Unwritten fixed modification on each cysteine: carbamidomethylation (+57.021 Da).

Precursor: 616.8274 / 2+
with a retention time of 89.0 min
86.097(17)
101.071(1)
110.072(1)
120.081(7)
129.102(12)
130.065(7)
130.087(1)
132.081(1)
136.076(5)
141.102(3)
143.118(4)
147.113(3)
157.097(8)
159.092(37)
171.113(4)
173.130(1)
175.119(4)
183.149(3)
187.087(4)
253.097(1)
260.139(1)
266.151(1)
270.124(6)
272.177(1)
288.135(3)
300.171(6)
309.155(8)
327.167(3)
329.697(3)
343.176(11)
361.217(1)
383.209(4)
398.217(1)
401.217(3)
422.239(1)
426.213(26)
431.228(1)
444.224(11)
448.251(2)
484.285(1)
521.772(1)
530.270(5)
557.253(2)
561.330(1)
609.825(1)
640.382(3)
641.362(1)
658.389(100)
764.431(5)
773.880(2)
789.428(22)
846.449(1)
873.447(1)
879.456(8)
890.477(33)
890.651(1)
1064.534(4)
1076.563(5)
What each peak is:
- 175.119: y1
- 361.217: y3
- 448.251: y4
- 561.330: y5
- 658.389: y6
- 329.697: y6^2
- 789.428: y7
- 890.477: y8
- 1076.563: y9
- 157.097: b1
- 343.176: b2
- 444.224: b3
- 431.228: y4-NH3
- 640.382: y6-H2O
- 641.362: y6-NH3
- 873.447: y8-NH3
- 530.270: y9-NH3^2
- 426.213: b3-H2O
- 557.253: b4-H2O
- 129.102: a1
- 260.139: int WT-CO
- 270.124: int WT-H2O
- 288.135: int WT
- 86.097: Imm-L/I
- 159.092: Imm-W
Peptide matches: {"(carb)-LWTMPISSVR": "99%"}
Modified residues: carbamylation on the N-terminus; Molecular formula: C55H89N15O15S; From protein: Protein polybromo-1 (PBRM1, Q86U86); Protein positions: 1075-1084; Species: Homo sapiens; Observed mass: 1231.640 Da; Stretches of unproven order: S8-V9

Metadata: Source organism: Homo sapiens. Sample conditions: strain: U2OS; treatment: untreated; time: 0 h; extract: His10-SUMO-2 conjugate purification (denaturing). Proteins were subjected to digestion with trypsin. The peptide ions were fragmented by HCD.